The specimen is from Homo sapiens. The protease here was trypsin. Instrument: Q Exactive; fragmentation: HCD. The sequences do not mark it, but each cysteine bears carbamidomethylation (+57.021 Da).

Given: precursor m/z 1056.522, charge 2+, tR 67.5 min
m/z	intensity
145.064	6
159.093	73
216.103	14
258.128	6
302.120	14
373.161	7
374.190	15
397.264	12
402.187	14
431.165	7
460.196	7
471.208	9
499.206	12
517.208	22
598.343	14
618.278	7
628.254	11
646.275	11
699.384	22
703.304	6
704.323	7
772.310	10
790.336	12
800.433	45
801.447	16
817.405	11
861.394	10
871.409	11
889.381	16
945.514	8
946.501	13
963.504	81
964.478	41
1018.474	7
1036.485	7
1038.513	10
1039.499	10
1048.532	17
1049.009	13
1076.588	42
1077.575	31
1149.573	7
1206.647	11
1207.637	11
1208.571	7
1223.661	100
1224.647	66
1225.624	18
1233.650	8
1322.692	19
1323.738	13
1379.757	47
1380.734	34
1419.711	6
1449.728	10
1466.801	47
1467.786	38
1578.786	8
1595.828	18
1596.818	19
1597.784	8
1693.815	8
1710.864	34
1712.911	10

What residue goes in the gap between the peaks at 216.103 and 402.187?
The interval measures 186.084 and matches tryptophan (W), residue mass 186.079.

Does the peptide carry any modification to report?
None.

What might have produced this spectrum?
1. SGAWDESGVFIYTTSNHIK | 0.99

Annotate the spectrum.
1223.661 = y10; 963.504 = y8; 159.093 = W immonium; 1466.801 = y13; 1379.757 = y12; 800.433 = y7; 1076.588 = y9; 1710.864 = y15; 699.384 = y6; 517.208 = b5; 1322.692 = y11; 1596.818 = y14 M+1; 1595.828 = y14; 889.381 = b9; 374.190 = a4; 598.343 = y5; 216.103 = b3; 402.187 = b4; 302.120 = internal WD; 499.206 = b5-18; 397.264 = y3; 628.254 = b6-18; 1206.647 = y10-17; 1449.728 = y13-17; 772.310 = b8-18; 1578.786 = y14-17; 1693.815 = y15-17; 431.165 = internal WDE; 258.128 = internal AW; 145.064 = b2

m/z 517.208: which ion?
The ion at m/z 517.208 is b5, corresponding to the first 5 residues (SGAWD), charge 1+.

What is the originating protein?
Coatomer subunit alpha (COPA, P53621), residues 532 to 550.